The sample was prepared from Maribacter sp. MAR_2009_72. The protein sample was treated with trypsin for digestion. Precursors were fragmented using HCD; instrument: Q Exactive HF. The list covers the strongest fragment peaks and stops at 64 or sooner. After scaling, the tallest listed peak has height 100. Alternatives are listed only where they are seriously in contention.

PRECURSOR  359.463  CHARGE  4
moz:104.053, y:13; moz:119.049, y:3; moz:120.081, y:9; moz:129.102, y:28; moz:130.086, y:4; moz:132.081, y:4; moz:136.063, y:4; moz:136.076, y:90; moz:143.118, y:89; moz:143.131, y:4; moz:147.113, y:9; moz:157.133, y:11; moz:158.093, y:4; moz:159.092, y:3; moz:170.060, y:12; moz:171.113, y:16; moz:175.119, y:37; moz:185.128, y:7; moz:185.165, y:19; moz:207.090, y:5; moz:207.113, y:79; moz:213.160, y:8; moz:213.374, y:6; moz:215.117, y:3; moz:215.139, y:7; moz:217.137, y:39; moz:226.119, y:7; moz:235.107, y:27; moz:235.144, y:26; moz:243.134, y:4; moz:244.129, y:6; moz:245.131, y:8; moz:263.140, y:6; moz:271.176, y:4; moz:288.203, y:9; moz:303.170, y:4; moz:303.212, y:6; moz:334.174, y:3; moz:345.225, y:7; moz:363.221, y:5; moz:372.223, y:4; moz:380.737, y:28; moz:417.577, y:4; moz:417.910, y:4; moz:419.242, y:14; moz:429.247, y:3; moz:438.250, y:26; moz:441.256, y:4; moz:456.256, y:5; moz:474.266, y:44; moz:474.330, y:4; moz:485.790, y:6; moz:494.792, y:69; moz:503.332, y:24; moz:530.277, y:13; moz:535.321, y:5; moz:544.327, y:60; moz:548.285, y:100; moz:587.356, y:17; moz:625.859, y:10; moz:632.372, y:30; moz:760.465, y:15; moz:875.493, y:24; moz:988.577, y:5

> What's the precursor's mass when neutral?
1433.823 Da [(m/z − 1.00728) × 4].

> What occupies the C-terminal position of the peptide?
Arginine, symbol R.

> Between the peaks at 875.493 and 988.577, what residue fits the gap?
A residue mass of 113.084, that of leucine or isoleucine (L/I), matches the observed gap of 113.084.

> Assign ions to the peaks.
y1 at 175.12, y2 at 303.21, y4 at 503.33, y5 at 632.37, y6 at 760.47, y6^2+ at 380.74, y7 at 875.49, y7^2+ at 438.25, y8 at 988.58, y8^2+ at 494.79, y9^2+ at 544.33, y9^3+ at 363.22, y10^2+ at 625.86, y10^3+ at 417.58, y11^3+ at 441.26, b2 at 185.13, y1-NH3 at 158.09, y6-NH3^2+ at 372.22, y8-H2O^2+ at 485.79, y9-H2O^2+ at 535.32, b4-H2O at 429.25, a2 at 157.13, internal-VL-CO at 185.17, internal-AY-CO at 207.11, internal-VL at 213.16, internal-AY at 235.11, internal-YV-CO at 235.14, internal-DK at 244.13, internal-YV at 263.14, internal-AYV at 334.17, imm. Y at 136.08, y10^3+ 13C at 417.91

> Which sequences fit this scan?
IAYVLDKESLKR (confidence 99%)

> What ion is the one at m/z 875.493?
mz=875.493; ion=y7; description=the last 7 residues (DKESLKR), charge 1+

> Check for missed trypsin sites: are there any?
Missed after K7 and K11; count 2.

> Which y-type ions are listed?
y1, y2, y4, y5, y6, y7, y8, y9, y10 and y11.

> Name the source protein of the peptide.
Aminotransferase (SAMN05192545_0450, A0ABY0U424, Maribacter dokdonensis), residues 371 to 382 (not unique: other genes encoding it, 1).